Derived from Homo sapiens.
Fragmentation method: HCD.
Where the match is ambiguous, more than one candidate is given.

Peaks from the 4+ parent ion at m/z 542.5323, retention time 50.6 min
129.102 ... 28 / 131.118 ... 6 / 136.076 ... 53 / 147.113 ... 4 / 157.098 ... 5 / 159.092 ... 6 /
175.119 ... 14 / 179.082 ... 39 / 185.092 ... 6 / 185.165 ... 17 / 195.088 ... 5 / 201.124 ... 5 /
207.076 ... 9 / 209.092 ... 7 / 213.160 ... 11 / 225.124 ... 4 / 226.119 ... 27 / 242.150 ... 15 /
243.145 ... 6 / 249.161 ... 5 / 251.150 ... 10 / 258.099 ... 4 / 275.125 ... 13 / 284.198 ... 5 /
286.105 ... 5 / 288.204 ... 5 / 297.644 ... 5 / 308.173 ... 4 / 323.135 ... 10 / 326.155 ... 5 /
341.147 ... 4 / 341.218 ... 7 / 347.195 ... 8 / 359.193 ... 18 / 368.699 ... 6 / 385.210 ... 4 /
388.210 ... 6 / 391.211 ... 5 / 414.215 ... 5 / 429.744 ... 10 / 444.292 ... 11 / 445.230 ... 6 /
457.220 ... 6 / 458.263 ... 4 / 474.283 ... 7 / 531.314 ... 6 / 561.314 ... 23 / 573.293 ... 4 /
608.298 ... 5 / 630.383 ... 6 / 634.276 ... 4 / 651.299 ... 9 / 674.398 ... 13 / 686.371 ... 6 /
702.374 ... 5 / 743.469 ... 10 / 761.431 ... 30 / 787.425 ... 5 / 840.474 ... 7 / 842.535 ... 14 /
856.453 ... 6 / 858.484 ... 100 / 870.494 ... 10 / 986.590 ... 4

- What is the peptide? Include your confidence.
  [+43.0058]-YLHHGLTSDNKPSLSWLR, almost certain

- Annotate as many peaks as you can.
  175.12 (y_1), 288.20 (y_2), 474.28 (y_3), 561.31 (y_4), 674.40 (y_5), 761.43 (y_6), 858.48 (y_7), 429.74 (y_7²⁺), 986.59 (y_8), 702.37 (y_12²⁺), 787.43 (y_14²⁺), 207.08 (b_1), 457.22 (b_3), 297.64 (b_4²⁺), 651.30 (b_5), 326.16 (b_5²⁺), 840.47 (y_7-H2O), 179.08 (a_1), 157.10 (internal-PS-CO), 185.09 (internal-PS), 195.09 (internal-HG), 201.12 (internal-SL), 243.15 (internal-NK), 251.15 (internal-LH), 275.13 (internal-HH), 308.17 (internal-HGL), 359.19 (internal-GLTS), 385.21 (internal-PSLS), 388.21 (internal-LHH), 445.23 (internal-LHHG), 136.08 (imm Y), 159.09 (imm W)

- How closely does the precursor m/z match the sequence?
  The calculated m/z comes out at 542.5315, for an error of +1.4 ppm.

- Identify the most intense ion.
  m/z: 858.484 | Ion: y_7 | Description: the last 7 residues (PSLSWLR), charge 1+

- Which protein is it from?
  Rho GTPase-activating protein 1 (ARHGAP1, Q07960), residues 124 to 141.